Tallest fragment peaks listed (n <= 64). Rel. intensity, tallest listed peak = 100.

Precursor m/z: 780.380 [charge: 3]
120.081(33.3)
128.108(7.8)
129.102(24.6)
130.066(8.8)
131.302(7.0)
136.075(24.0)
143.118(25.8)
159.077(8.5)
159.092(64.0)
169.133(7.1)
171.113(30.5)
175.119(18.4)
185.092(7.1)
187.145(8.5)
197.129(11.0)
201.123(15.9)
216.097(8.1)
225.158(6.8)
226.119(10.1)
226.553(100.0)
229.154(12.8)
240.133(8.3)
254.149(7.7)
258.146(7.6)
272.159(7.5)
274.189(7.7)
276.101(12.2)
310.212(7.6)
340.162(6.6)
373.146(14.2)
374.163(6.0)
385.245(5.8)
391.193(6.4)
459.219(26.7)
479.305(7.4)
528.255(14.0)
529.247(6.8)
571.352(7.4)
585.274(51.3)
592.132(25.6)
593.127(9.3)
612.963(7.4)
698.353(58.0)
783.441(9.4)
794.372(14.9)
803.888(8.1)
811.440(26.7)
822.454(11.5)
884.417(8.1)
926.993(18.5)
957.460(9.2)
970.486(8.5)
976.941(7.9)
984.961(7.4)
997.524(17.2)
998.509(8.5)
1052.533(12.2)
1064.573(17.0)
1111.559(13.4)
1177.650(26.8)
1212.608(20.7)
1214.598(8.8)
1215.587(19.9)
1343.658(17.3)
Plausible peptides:
  IGVTGGSYGGFMTNWIIGHTDR (very high, 98%)
Molecular formula: C104H155N29O31S; Share of listed intensity explained: 48%; Cleavages seen: 13 of 21; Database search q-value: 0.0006; Source protein: S9 family peptidase (CBS1_05300, A0ABX5QRZ7); Neutral mass: 2338.118 Da; Order not shown by the fragments: I1-G2, V3-T4, G5-S7, Y8-F11, T20-D21
Peak assignments: 175.119: y(1)+, 391.193: y(3)+, 528.255: y(4)+, 585.274: y(5)+, 698.353: y(6)+, 811.440: y(7)+, 997.524: y(8)+, 1111.559: y(9)+, 1212.608: y(10)+, 1343.658: y(11)+, 884.417: y(15)++, 984.961: y(18)++, 171.113: b(2)+, 374.163: y(3)-NH3+, 794.372: y(14)-NH3++, 143.118: a(2)+, 159.077: int. TG, 201.123: int. VT, 216.097: int. TN, 240.133: int. GVT-H2O, 258.146: int. GVT, 120.081: immonium F, 136.075: immonium Y, 159.092: immonium W

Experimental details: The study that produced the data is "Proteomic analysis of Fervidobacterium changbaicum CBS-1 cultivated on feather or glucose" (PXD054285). Source organism: Fervidobacterium changbaicum. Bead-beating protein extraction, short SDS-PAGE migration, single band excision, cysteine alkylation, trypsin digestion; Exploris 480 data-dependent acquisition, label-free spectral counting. Conditions of this sample: strain: CBS-1; genome: CP026721. Proteolytic enzyme: trypsin. Acquisition was done on Orbitrap Exploris 480.